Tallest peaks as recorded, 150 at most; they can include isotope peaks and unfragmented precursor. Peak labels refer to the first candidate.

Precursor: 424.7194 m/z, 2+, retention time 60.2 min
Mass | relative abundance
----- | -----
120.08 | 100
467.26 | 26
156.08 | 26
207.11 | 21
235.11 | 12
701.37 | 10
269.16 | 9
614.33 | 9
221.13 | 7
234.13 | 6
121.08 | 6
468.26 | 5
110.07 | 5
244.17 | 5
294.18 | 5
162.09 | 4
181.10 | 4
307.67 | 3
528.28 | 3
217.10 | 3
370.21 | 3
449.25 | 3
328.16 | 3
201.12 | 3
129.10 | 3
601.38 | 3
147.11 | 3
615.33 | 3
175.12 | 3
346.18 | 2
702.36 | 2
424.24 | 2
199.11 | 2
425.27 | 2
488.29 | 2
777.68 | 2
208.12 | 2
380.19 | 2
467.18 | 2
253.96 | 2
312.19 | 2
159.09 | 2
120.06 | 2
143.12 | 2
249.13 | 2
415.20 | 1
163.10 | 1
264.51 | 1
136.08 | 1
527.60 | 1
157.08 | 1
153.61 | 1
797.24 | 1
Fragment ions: y1 +H 156.08, y2 +I 269.16, y3 +T 370.21, y4 +P 467.26, y4^2+ 234.13, y5 +F 614.33, y5^2+ 307.67, y6 +S 701.37, b2 +FS 235.11, y4-H2O 449.25, b2-H2O 217.10, a2 207.11, internal PT-H2O 181.10, internal PT 199.11, internal PTI-H2O 294.18, internal PTI 312.19, internal FPT-H2O 328.16, internal FPT 346.18, H immonium 110.07, F immonium 120.08, F immonium 13C 121.08, y1 13C 157.08, a2 13C 208.12, y4 13C 468.26, y5 13C 615.33, y6 13C 702.36
First choice: FSFPTIH - firm
Modifications: none | Formula: C42H57N9O10 | Theoretical neutral mass: 847.4228 Da | Precursor error: +1.7 ppm | Bond coverage: 6 of 6 | Source protein: Geranylgeranyl pyrophosphate synthase (Ggps1, Q9WTN0) | Residues: 213-219 | Measured neutral mass: 847.424 Da

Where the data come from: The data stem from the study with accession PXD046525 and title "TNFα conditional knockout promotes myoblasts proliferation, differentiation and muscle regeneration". The sample is from Mus musculus. Conditions of this sample: material: primary myoblasts; genotype: floxed control (Tnf flox); time: 2 days differentiation; extract: cytoplasmic protein fraction. Cleaved with trypsin. The instrument in this experiment was Orbitrap Exploris 480; ions were fragmented by HCD.